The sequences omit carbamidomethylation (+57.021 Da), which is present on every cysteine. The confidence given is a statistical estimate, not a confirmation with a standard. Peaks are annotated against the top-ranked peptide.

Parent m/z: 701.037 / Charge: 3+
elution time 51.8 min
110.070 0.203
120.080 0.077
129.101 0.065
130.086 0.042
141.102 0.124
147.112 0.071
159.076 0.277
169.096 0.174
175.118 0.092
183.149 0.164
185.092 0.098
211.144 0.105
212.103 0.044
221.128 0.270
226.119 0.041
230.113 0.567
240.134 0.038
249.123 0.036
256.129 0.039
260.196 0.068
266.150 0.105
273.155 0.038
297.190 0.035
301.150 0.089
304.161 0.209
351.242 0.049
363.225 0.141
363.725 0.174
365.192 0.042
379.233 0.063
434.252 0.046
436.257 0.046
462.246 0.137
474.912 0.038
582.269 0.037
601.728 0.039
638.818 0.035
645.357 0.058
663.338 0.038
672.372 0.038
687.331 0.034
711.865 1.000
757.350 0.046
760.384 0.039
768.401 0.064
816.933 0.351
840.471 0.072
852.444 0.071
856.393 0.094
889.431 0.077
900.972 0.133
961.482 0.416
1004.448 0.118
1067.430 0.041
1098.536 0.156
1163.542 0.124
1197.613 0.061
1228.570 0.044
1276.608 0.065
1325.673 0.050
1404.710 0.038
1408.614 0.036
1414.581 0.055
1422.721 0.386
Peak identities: {"y1+ +K": 147.112, "y2+ +I": 260.196, "y9+": 961.482, "y10+ +H": 1098.536, "y11+ +V": 1197.613, "y13+ +GA": 1325.673, "y13++": 663.338, "y14+ +P": 1422.721, "y14++": 711.865, "y15++ +L": 768.401, "y16++ +P": 816.933, "y17++ +A": 852.444, "y18++ +P": 900.972, "b2+ +TG": 159.076, "b3+ +A": 230.113, "b4+ +A": 301.150, "y1-H2O+": 129.101, "y1-NH3+": 130.086, "y14-H2O+": 1404.710, "b3-H2O+": 212.103, "a4+": 273.155, "AP-CO internal": 141.102, "AP internal": 169.096, "PL-CO internal": 183.149, "PS internal": 185.092, "PL internal": 211.144, "PGA internal": 226.119, "AAP internal": 240.134, "PAP internal": 266.150, "GAVH internal": 365.192, "PAPL internal": 379.233, "PLPGA internal": 436.257, "PGAVH internal": 462.246, "imm. H": 110.070}
Call: TGAAPAPLPGAVHPSSATEEIK, secure
PTMs: none
Calculated monoisotopic mass: 2100.0851 Da
Backbone bonds with an ion: 13 of 21
Protein's organism: Toxoplasma gondii
Measured neutral mass: 2100.089 Da
Order not shown by the fragments: T1-G2, G10-A11, P14-E20

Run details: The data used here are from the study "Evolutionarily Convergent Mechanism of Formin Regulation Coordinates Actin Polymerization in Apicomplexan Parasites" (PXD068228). The origin of the sample is Toxoplasma gondii ME49. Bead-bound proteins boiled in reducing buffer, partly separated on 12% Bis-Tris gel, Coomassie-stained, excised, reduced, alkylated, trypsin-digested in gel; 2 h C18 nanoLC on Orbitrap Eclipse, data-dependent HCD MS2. The sample: strain: ME49; extract: in-gel tryptic digest. The peptides result from digestion with trypsin. Run on Orbitrap Eclipse.